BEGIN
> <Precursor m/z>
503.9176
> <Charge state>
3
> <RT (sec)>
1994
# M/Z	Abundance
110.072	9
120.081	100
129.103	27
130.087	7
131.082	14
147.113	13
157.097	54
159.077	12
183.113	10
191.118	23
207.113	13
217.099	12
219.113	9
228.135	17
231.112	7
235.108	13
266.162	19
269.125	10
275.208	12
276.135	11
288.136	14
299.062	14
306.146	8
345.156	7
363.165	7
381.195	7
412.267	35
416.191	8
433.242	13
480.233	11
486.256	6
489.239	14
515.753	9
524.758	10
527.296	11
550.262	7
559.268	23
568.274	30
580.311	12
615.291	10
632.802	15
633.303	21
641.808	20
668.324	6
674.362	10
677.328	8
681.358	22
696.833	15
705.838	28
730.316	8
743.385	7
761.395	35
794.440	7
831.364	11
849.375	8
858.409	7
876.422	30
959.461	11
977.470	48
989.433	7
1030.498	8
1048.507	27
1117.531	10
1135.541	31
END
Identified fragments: y(1) (147.11); y(2) (275.21); y(3) (412.27); y(4) (527.30); y(5) (674.36); y(6) (761.40); y(7) (876.42); y(8) (977.47); y(8)++ (489.24); y(9) (1048.51); y(9)++ (524.76); y(10) (1135.54); y(10)++ (568.27); y(11)++ (641.81); y(12)++ (677.33); y(13)++ (705.84); b(2) (157.10); b(3) (228.14); y(1)-NH3 (130.09); y(6)-H2O (743.39); y(7)-H2O (858.41); y(8)-H2O (959.46); y(8)-H2O++ (480.23); y(9)-H2O (1030.50); y(9)-H2O++ (515.75); y(10)-H2O (1117.53); y(10)-H2O++ (559.27); y(11)-H2O++ (632.80); y(12)-H2O++ (668.32); y(13)-H2O++ (696.83); a(2) (129.10); internal-SA-CO (131.08); internal-SA (159.08); internal-AF-CO (191.12); internal-FS-CO (207.11); internal-FS-H2O (217.10); internal-AF (219.11); internal-FS (235.11); internal-HK (266.16); internal-GAF (276.14); internal-AFS-H2O (288.14); internal-AFS (306.15); internal-GAFS (363.17); immonium H (110.07); immonium F (120.08); y(11)-H2O++ isotope (633.30)
Ranked matches:
- VGAFSATDSFDHKK: confident
Modifications: none
Error: +3.3 ppm
Matched intensity: 84%
Cleavages seen: 13 of 13
Source protein: Parvalbumin alpha (PVALB, P20472)
Location: 16-29
Residues whose order the peaks leave open: none

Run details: The sample material stems from Homo sapiens. Note that fragmentation was by HCD.